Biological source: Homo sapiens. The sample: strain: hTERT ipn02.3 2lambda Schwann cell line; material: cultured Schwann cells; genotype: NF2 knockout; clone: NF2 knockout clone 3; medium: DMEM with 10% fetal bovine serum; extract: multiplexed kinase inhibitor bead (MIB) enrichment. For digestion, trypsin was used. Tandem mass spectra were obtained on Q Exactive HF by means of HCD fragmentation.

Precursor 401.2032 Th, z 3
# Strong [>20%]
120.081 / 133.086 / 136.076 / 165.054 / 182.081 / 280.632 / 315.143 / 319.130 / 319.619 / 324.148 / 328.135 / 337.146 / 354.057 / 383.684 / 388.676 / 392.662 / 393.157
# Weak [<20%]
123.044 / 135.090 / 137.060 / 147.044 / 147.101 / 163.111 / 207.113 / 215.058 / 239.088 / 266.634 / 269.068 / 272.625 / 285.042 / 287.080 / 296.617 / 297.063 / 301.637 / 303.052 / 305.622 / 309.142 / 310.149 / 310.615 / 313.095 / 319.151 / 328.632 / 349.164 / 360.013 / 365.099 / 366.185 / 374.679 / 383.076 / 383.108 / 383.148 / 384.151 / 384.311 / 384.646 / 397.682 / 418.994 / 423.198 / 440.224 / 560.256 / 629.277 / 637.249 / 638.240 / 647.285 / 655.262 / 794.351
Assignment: HGDLHSFLLY (95%)
Elemental formula: C57H80N14O15
Precursor error: -4.1 ppm
Matched intensity: 38%
From protein: Tyrosine-protein kinase receptor UFO (AXL, P30530)
Protein's organism: Homo sapiens
Neutral mass: 1200.588 Da
Specificity: one end was not made by the enzyme
Peak identities:
ion	m/z
y1	182.081
b4	423.198
b5	560.256
b5++	280.632
b6	647.285
b6++	324.148
b7	794.351
b7++	397.682
b6-H2O	629.277
b6-H2O++	315.143
b7-H2O++	388.676
immonium F	120.081
immonium Y	136.076